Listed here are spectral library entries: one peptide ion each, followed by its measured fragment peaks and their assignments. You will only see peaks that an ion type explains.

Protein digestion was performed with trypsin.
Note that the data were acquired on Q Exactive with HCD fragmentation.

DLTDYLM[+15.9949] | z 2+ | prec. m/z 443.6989
74.061: 3% T immonium, 86.098: 43% L/I immonium, 88.040: 4% a1
102.056: 2% y1-CH4SO, 136.077: 20% Y immonium, 166.054: 72% y1
201.125: 100% a2, 215.140: 6% y2-CH4SO, 217.083: 6% int TD
229.120: 20% b2, 249.161: 3% int YL-CO, 251.104: 3% int DY-CO
277.156: 4% int YL, 279.099: 3% int DY, 279.139: 25% y2
312.157: 3% b3-H2O, 330.168: 4% b3, 362.136: 2% int TDY-H2O
378.205: 3% y3-CH4SO, 380.148: 24% int TDY, 427.185: 3% b4-H2O
493.233: 7% y4-CH4SO, 580.265: 2% a5, 590.250: 5% b5-H2O
594.281: 5% y5-CH4SO, 608.260: 3% b5, 640.268: 2% y5-H2O
658.278: 2% y5
Match confidence: highly likely

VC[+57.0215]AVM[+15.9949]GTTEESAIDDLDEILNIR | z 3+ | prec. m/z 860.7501
215.140: 9% int EI-CO, 229.119: 6% int ID, 231.099: 11% int TE
243.135: 6% int EI, 245.078: 12% int DE, 260.107: 13% b2
288.204: 17% y2, 331.145: 22% b3, 344.147: 13% int IDD
402.248: 48% y3, 430.217: 10% b4, 478.183: 11% int C[+57.0215]AVM[+15.9949]
515.333: 50% y4, 577.250: 23% b5, 628.418: 23% y5
717.306: 9% b7-H2O, 735.319: 8% b7, 757.465: 34% y6
872.488: 76% y7, 965.411: 11% b9, 985.573: 14% y8
1094.447: 12% b10, 1100.603: 32% y9, 1163.478: 9% b11-H2O
1181.479: 7% b11, 1197.622: 10% y10-H2O, 1215.628: 100% y10
1234.518: 17% b12-H2O, 1252.525: 21% b12, 1328.715: 24% y11
1365.609: 7% b13, 1595.656: 7% b15
Match confidence: almost certain